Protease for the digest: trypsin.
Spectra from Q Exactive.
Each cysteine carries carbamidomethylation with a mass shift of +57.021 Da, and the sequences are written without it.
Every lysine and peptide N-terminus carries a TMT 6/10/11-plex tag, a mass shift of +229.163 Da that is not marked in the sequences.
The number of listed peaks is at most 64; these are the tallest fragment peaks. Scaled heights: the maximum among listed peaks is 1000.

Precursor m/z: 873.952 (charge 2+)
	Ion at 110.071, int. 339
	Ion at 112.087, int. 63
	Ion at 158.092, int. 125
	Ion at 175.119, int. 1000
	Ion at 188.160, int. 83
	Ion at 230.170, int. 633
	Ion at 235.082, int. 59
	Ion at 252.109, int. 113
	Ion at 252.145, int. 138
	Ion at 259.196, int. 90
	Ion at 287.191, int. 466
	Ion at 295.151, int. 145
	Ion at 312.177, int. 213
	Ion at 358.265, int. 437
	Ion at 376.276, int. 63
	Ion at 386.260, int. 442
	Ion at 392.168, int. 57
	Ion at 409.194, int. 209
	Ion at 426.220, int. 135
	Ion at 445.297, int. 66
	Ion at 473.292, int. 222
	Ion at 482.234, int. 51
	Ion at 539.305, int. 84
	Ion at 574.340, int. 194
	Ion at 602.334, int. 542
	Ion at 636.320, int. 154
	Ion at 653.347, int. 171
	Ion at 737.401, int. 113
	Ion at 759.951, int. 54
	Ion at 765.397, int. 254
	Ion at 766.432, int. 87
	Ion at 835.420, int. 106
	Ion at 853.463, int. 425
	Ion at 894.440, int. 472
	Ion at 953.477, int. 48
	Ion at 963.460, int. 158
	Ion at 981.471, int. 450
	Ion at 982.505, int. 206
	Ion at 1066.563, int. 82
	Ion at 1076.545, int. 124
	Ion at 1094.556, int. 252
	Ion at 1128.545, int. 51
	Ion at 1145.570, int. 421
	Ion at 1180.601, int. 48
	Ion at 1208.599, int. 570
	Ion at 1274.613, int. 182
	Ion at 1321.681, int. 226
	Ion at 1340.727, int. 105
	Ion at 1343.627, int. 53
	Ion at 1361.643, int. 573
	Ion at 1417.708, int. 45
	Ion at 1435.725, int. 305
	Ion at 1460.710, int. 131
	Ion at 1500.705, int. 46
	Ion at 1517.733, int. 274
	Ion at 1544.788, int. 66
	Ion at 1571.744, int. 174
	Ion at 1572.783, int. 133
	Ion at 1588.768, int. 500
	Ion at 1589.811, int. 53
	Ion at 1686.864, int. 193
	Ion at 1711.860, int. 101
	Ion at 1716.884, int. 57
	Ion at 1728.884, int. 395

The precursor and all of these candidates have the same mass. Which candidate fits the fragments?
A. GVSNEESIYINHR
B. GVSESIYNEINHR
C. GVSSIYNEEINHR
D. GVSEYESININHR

D (GVSEYESININHR). Matching b and y ions: 14 for A, 16 for B, 14 for C and 24 for D.

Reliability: 0.99
Peak labels: imm(H) 110.071; imm(R-17) 112.087; y1-17 158.092; y1 175.119; intact tag 230.170; internal NH 252.109; a1 259.196; b1 287.191; y2-17 295.151; y2 312.177; a2 358.265; b2 386.260; y3-17 409.194; y3 426.220; a3 445.297; b3 473.292; y4 539.305; a4 574.340; b4 602.334; y5-17 636.320; y5 653.347; a5 737.401; b5 765.397; y6 766.432; y7 853.463; b6 894.440; a7 953.477; b7-18 963.460; b7 981.471; y8 982.505; a8 1066.563; b8-18 1076.545; b8 1094.556; y9-17 1128.545; y9 1145.570; a9 1180.601; b9 1208.599; y10 1274.613; b10 1321.681; y11-18 1343.627; y11 1361.643; b11-18 1417.708; b11 1435.725; y12 1460.710; a12 1544.788; b12 1572.783